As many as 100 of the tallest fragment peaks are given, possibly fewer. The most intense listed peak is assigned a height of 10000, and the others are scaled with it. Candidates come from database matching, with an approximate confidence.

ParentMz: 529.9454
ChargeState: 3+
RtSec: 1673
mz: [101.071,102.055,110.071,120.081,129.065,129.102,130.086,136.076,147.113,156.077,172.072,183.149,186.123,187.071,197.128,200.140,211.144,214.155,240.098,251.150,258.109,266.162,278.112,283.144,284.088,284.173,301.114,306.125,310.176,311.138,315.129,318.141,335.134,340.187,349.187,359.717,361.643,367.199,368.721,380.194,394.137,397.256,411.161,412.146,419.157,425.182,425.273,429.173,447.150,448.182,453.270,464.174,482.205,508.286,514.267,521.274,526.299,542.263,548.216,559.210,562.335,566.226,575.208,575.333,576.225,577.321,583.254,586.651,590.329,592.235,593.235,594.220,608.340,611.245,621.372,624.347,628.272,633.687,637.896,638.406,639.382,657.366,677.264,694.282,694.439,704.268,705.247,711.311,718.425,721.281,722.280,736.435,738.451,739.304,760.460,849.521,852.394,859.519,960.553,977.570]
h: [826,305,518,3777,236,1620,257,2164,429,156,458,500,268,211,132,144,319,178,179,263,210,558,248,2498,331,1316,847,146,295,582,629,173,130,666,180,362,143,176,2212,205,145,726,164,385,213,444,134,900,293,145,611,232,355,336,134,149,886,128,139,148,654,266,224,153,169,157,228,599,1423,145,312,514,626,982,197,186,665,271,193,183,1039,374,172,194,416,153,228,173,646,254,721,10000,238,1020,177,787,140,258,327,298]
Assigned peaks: 147.113 = y1 +K | 284.173 = y2 +H | 397.256 = y3 +L | 526.299 = y4 +E | 639.382 = y5 +L | 736.435 = y6 +P | 368.721 = y6^2 | 849.521 = y7 +I | 977.570 = y8 +Q | 311.138 = b2 +FY | 425.182 = b3 +N | 482.205 = b4 +G | 611.245 = b5 +E | 739.304 = b6 +Q | 852.394 = b7 +I | 129.102 = y1-H2O | 130.086 = y1-NH3 | 266.162 = y2-H2O | 508.286 = y4-H2O | 621.372 = y5-H2O | 718.425 = y6-H2O | 359.717 = y6-H2O^2 | 960.553 = y8-NH3 | 593.235 = b5-H2O | 594.220 = b5-NH3 | 722.280 = b6-NH3 | 283.144 = a2 | 583.254 = a5 | 711.311 = a6 | 172.072 = internal NG | 183.149 = internal IP-CO | 187.071 = internal GE | 211.144 = internal IP | 240.098 = internal EQ-H2O | 251.150 = internal LH | 258.109 = internal EQ | 278.112 = internal YN | 301.114 = internal NGE | 315.129 = internal GEQ | 335.134 = internal YNG | 340.187 = internal PLE | 380.194 = internal ELH | 429.173 = internal NGEQ | 453.270 = internal IPLE | 464.174 = internal YNGE | 590.329 = internal PLELH | 101.071 = Q immonium | 102.055 = E immonium | 110.071 = H immonium | 120.081 = F immonium | 136.076 = Y immonium
Possible sequences:
1. FYNGEQIPLELHK (secure)
PTMs: none
Chemical formula: C74H110N18O21
Monoisotopic mass: 1586.8093 Da
Share of listed intensity explained: 80%
Cleavages seen: 11 of 12
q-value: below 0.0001
Protein: Tryptophanase (Amuc_1995, B2UP35)
Protein's organism: Akkermansia muciniphila
Neutral mass: 1586.814 Da
Stretches of unproven order: F1-Y2

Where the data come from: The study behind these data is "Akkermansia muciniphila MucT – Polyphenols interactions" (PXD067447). The sample was prepared from Akkermansia muciniphila ATCC BAA-835. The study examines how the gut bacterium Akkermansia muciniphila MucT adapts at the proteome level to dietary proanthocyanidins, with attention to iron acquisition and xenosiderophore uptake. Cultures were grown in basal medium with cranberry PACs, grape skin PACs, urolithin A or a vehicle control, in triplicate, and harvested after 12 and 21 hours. Conditions of this sample: strain: MucT (ATCC BAA-835); material: cells; medium: basal medium; treatment: vehicle control; time: 12 h. Enzyme: trypsin. Data were collected with HCD fragmentation on Orbitrap Exploris 480.